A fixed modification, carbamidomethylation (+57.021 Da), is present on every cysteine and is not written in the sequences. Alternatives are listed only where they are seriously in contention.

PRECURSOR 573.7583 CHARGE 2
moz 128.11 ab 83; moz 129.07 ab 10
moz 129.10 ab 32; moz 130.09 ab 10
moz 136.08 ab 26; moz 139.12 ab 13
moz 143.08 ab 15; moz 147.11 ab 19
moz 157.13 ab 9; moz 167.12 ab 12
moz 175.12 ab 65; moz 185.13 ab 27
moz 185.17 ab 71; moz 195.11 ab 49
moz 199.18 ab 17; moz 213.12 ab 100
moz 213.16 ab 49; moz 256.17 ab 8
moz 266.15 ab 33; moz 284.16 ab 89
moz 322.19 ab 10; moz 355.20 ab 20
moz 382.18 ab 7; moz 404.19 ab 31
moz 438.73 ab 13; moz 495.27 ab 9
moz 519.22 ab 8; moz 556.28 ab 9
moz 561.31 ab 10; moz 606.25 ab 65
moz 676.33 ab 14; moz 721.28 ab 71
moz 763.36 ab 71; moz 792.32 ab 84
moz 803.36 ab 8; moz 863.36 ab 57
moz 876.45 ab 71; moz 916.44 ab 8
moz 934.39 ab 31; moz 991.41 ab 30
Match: [Acetyl]-LGAAADSDNDR
How sure: 85%
Alternative assignments: n/a
Modifications: acetylation on the N-terminus
Chemical formula: C44H71N15O21
Calculated monoisotopic mass: 1145.4949 Da
Precursor error: +6.2 ppm
Share of listed intensity explained: 64%
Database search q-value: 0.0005
Protein match: Hemolymph protein (Q05432)
Position in protein: 125-135
Organism: Bombyx mori
Observed mass: 1145.502 Da
Order not fixed by the main ion series: N9-D10
What each peak is: a(1)+ at 128.11; internal GA at 129.07; internal AA at 143.08; y(1)+ at 175.12; a(2)+ at 185.13; b(2)-H2O+ at 195.11; b(2)+ at 213.12; a(3)+ at 256.17; b(3)-H2O+ at 266.15; b(3)+ at 284.16; b(4)+ at 355.20; y(3)+ at 404.19; y(4)+ at 519.22; y(5)+ at 606.25; y(6)+ at 721.28; y(7)+ at 792.32; y(8)+ at 863.36; y(9)+ at 934.39; y(10)+ at 991.41

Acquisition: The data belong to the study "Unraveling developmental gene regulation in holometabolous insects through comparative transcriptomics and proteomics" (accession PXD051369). Species of origin: Bombyx mori. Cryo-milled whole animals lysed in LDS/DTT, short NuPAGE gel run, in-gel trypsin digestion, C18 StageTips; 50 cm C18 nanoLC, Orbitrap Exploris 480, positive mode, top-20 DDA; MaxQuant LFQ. Recorded for this sample: material: whole animal; time: egg, freshly laid (white); stage: egg. Proteins were cut into peptides with trypsin. Spectra were acquired by HCD fragmentation; the instrument was Orbitrap Exploris 480.